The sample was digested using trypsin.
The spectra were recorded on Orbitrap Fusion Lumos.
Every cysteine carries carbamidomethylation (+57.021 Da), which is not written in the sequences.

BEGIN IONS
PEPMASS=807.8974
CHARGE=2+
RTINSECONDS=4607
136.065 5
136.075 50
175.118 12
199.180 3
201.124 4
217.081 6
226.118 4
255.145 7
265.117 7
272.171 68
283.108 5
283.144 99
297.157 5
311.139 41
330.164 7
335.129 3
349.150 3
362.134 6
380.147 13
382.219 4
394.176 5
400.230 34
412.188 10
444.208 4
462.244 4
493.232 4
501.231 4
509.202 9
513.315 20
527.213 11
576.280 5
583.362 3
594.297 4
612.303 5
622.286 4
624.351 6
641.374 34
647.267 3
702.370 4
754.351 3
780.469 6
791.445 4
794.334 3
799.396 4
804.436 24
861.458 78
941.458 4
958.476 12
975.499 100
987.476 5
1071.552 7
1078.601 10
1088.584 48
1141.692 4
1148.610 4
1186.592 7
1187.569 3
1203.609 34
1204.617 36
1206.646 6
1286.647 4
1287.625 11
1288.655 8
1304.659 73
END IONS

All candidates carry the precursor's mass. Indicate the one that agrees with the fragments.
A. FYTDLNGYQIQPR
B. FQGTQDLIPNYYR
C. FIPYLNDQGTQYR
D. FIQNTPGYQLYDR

It's A: FYTDLNGYQIQPR. The b and y ions that match come to 14 for A, 1 for B, 1 for C and 1 for D.

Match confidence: very strong
Ions assigned: 175.118 [y_1 +R], 272.171 [y_2 +P], 400.230 [y_3 +Q], 513.315 [y_4 +I], 641.374 [y_5 +Q], 804.436 [y_6 +Y], 861.458 [y_7 +G], 975.499 [y_8 +N], 1088.584 [y_9 +L], 1203.609 [y_10 +D], 1304.659 [y_11 +T], 311.139 [b_2 +FY], 412.188 [b_3 +T], 527.213 [b_4 +D], 255.145 [y_2-NH3], 382.219 [y_3-H2O], 624.351 [y_5-NH3], 958.476 [y_8-NH3], 1071.552 [y_9-NH3], 1186.592 [y_10-NH3], 1286.647 [y_11-H2O], 1287.625 [y_11-NH3], 394.176 [b_3-H2O], 509.202 [b_4-H2O], 622.286 [b_5-H2O], 794.334 [b_7-NH3], 283.144 [a_2], 217.081 [internal TD], 226.118 [internal QP], 265.117 [internal YT], 330.164 [internal TDL], 349.150 [internal GYQ], 362.134 [internal YTD-H2O], 380.147 [internal YTD], 444.208 [internal TDLN], 493.232 [internal YTDL], 136.075 [Y immonium], 1204.617 [y_10 iso1]